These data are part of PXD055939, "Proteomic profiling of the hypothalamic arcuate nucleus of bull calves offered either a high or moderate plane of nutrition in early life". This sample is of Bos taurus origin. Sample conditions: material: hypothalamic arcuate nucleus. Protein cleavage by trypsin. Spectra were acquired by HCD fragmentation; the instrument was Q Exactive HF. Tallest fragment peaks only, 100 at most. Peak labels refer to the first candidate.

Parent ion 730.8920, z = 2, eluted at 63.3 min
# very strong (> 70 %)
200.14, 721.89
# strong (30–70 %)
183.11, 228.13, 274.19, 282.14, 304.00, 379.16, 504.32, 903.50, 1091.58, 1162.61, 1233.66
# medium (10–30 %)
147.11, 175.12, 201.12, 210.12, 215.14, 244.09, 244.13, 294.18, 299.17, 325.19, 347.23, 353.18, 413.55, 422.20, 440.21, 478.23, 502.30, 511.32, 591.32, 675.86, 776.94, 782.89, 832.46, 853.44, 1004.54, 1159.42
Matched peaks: none made
Peptide call: not identified
Precursor neutral mass: 1459.769 Da